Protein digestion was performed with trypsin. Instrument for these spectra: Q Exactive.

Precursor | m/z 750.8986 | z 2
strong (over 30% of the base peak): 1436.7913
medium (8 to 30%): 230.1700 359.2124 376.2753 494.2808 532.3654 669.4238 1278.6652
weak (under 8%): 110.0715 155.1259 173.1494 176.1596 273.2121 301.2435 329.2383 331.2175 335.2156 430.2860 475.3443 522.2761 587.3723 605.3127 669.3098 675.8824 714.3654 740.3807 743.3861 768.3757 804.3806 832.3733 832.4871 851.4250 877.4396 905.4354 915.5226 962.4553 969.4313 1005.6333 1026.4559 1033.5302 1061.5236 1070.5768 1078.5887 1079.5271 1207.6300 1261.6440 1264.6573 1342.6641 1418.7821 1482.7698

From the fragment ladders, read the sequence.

The 2+ precursor at m/z 750.8986 corresponds to a neutral mass of 1499.783 Da.

y series, reading in from the C-terminus, initial value water plus a proton (19.018):
y1 376.2753: +357.2575 = K(+229.16)
y2 475.3443: +99.0690 = V
y3 532.3654: +57.0211 = G
y4 669.4238: +137.0584 = H
y5 832.4871: +163.0633 = Y
Taking the last y ion from MH+ leaves 668.30 = a gap of unknown composition

b series (read from the N-terminus; start 1.007, a proton):
b1 359.2124: +358.2051 = E with the terminal +229.16
b2 522.2761: +163.0637 = Y
b3 669.3098: +147.0337 = M(+15.99)
b4 832.3733: +163.0635 = Y
b5 969.4313: +137.0580 = H
b6 1026.4559: +57.0246 = G
Remaining mass between the last b ion and MH+ - H2O: 456.32 = perhaps K(+229.16) + V (order unknown)

The sequence assigned to this spectrum is (+229.16)-EYM(+15.99)YHGVK(+229.16), and its computed mass is 1499.785 Da.

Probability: 99%
Fragment ions:
  376.2753 y1
  475.3443 y2
  532.3654 y3
  669.4238 y4
  335.2156 y4++
  832.4871 y5
  359.2124 b1
  522.2761 b2
  669.3098 b3
  832.3733 b4
  969.4313 b5
  1026.4559 b6
  915.5226 y6-CH4SO
  1078.5887 y7-CH4SO
  605.3127 b3-CH4SO
  768.3757 b4-CH4SO
  905.4354 b5-CH4SO
  962.4553 b6-CH4SO
  1061.5236 b7-CH4SO
  331.2175 a1
  494.2808 a2
  804.3806 a4
  110.0715 imm. H
  230.1700 cleaved tag